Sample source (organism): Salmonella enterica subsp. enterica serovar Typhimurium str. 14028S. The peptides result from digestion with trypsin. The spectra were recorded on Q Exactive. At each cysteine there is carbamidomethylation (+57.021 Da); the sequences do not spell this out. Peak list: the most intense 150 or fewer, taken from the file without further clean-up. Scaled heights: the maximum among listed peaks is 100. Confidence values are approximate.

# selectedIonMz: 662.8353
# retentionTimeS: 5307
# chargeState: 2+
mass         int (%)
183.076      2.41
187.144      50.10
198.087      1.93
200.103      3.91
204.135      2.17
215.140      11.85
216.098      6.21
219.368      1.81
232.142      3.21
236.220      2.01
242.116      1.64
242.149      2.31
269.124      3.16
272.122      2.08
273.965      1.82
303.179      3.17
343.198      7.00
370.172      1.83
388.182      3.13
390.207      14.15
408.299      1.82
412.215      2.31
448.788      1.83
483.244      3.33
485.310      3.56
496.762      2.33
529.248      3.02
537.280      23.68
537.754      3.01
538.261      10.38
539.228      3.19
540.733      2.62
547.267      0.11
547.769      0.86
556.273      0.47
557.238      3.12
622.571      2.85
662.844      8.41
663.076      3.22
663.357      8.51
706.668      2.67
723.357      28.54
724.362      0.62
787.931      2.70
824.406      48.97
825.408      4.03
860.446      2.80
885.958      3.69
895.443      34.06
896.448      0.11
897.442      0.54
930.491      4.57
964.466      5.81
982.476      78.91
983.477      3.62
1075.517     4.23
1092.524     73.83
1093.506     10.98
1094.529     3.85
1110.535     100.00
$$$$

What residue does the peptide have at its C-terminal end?
Arginine, symbol R.

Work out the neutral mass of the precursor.
1323.656 Da. Working: subtract the proton mass 1.00728 from the m/z, then multiply by 2.

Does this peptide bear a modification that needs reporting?
No, nothing to report.

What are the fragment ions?
1110.54 → y(10)
982.48 → y(9)
1092.52 → y(10)-H2O
187.14 → a(2)
824.41 → y(7)
895.44 → y(8)
723.36 → y(6)
537.28 → y(5)
390.21 → y(4)
215.14 → b(2)
1093.51 → y(10)-NH3
343.20 → b(3)
216.10 → QS internal
964.47 → y(9)-H2O
1075.52 → b(10)-H2O
825.41 → y(7) M+1
983.48 → y(9) M+1
232.14 → y(2)
303.18 → y(3)
388.18 → QSAT internal
242.15 → IQ internal
198.09 → QS-H2O internal
724.36 → y(6) M+1
896.45 → y(8) M+1

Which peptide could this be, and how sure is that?
TIQSATWFSAGR
Conf.: firm

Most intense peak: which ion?
You are looking at y(10) at m/z 1110.535, which corresponds to the last 10 residues (QSATWFSAGR), charge 1+.